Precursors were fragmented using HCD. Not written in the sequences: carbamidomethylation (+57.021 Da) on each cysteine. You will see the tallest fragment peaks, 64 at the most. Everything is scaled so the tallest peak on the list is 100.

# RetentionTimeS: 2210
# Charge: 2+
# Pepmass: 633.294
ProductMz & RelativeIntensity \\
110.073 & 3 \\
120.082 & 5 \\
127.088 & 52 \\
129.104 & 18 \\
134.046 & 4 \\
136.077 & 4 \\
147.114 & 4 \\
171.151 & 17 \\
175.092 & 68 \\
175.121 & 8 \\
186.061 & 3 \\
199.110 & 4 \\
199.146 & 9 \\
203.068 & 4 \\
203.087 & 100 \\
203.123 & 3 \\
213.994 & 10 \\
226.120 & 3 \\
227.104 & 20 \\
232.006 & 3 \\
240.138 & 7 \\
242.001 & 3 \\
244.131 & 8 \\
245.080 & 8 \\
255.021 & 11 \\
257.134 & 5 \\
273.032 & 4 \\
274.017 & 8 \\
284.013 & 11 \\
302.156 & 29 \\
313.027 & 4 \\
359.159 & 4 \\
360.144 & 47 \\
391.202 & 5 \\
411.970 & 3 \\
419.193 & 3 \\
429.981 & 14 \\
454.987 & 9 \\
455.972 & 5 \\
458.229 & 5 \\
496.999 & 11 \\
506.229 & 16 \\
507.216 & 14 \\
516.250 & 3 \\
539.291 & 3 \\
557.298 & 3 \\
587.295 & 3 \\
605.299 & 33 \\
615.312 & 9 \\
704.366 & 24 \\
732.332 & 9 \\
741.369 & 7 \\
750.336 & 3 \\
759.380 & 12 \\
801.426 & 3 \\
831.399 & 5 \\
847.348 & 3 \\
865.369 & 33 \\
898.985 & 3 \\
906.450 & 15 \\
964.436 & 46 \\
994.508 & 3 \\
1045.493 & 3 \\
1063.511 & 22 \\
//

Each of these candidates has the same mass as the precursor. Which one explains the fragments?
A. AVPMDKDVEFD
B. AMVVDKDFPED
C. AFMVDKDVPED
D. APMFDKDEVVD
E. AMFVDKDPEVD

B, sequence AMVVDKDFPED. Match counts for b and y ions: 1 for A, 12 for B, 3 for C, 1 for D and 3 for E.

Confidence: high
Fragment assignments:
ion	m/z
imm F	120.082
y1	134.046
internal VV-28	171.151
a2	175.092
internal PE-28	199.110
internal VV	199.146
b2	203.087
internal PE	227.104
internal DK	244.131
y2-18	245.080
b3	302.156
internal DKD	359.159
y3	360.144
internal KDF	391.202
internal VDKD	458.229
internal DKDF	506.229
y4	507.216
b5	516.250
y6-18	732.332
b7-18	741.369
y6	750.336
b7	759.380
y7-18	847.348
y7	865.369
b8	906.450
y8	964.436
y9-18	1045.493
y9	1063.511